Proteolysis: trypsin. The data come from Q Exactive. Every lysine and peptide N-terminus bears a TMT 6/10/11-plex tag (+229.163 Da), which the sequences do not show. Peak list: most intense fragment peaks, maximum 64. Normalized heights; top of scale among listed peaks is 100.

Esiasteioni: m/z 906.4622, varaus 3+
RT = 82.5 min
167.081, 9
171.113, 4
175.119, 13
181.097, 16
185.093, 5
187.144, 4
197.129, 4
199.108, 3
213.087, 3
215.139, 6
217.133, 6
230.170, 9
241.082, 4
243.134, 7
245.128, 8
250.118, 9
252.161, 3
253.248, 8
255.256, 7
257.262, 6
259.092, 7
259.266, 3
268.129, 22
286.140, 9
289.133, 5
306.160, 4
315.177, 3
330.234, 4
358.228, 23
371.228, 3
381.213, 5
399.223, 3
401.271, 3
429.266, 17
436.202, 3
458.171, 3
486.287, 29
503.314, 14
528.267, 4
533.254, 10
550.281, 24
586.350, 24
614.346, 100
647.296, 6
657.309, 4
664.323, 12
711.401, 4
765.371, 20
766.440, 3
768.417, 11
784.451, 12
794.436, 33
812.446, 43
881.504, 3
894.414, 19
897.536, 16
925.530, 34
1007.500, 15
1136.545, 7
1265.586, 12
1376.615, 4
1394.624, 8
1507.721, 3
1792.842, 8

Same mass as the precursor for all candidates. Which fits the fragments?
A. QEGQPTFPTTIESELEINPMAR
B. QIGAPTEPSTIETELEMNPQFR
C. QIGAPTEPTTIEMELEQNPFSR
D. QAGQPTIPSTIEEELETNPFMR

Choose D, QAGQPTIPSTIEEELETNPFMR. Matched b and y fragment ions: 2 for A, 2 for B, 2 for C and 19 for D.

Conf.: 99%
Annotation: 175.12 y1, 306.16 y2, 550.28 y4, 664.32 y5, 765.37 y6, 894.41 y7, 1007.50 y8, 1136.55 y9, 1265.59 y10, 1394.62 y11, 1507.72 y12, 1792.84 y15, 358.23 b1, 429.27 b2, 486.29 b3, 614.35 b4, 711.40 b5, 812.45 b6, 925.53 b7, 289.13 y2-NH3, 436.20 y3-NH3, 533.25 y4-NH3, 647.30 y5-NH3, 1376.62 y11-H2O, 794.44 b6-H2O, 330.23 a1, 401.27 a2, 586.35 a4, 784.45 a6, 897.54 a7, 167.08 int. PS-H2O, 171.11 int. PT-CO, 181.10 int. PT-H2O, 185.09 int. PS, 187.14 int. TI-CO, 197.13 int. TI-H2O, 199.11 int. PT, 215.14 int. TI, 217.13 int. PF-CO, 241.08 int. EE-H2O, 243.13 int. IE, 245.13 int. PF, 259.09 int. EE, 268.13 int. PST-H2O, 286.14 int. PST, 399.22 int. TIPS, 528.27 int. PSTIE, 657.31 int. PSTIEE, 230.17 intact tag